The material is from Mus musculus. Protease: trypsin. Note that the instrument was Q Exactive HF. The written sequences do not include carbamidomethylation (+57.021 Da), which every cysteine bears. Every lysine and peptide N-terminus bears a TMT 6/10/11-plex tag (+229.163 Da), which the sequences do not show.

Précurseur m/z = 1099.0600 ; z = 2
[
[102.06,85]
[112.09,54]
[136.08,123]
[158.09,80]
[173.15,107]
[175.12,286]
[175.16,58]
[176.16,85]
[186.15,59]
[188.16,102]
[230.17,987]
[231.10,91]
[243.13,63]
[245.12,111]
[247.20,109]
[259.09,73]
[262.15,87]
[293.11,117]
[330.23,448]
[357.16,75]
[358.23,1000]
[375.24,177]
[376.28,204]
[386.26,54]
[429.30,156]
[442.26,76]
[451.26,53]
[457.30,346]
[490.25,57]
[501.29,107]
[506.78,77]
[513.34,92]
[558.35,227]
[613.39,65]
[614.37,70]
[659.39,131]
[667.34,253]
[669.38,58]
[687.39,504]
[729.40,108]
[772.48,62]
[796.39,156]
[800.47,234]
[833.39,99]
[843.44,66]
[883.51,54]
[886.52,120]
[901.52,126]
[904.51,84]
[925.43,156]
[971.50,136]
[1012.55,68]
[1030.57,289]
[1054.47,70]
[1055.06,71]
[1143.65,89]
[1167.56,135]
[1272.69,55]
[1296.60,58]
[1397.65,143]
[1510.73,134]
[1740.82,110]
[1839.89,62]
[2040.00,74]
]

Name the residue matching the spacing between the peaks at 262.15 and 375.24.
With a residue mass of 113.08, leucine or isoleucine (L/I) matches the gap of 113.09.

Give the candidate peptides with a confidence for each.
QVTEITEIEEEYEISR, 0.99

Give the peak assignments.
[(102.06, "imm. E"), (112.09, "imm. R-NH3"), (136.08, "imm. Y"), (158.09, "y1-NH3"), (175.12, "y1"), (230.17, "whole tag"), (231.10, "internal TE"), (243.13, "internal EI"), (245.12, "y2-NH3"), (259.09, "internal EE"), (262.15, "y2"), (293.11, "internal EY"), (330.23, "a1"), (358.23, "b1"), (375.24, "y3"), (429.30, "a2"), (457.30, "b2"), (558.35, "b3"), (659.39, "a4"), (667.34, "y5"), (669.38, "b4-H2O"), (687.39, "b4"), (772.48, "a5"), (796.39, "y6"), (800.47, "b5"), (883.51, "b6-H2O"), (901.52, "b6"), (925.43, "y7"), (1012.55, "b7-H2O"), (1030.57, "b7"), (1054.47, "y8"), (1143.65, "b8"), (1167.56, "y9"), (1272.69, "b9"), (1296.60, "y10"), (1397.65, "y11"), (1510.73, "y12"), (1740.82, "y14"), (1839.89, "y15")]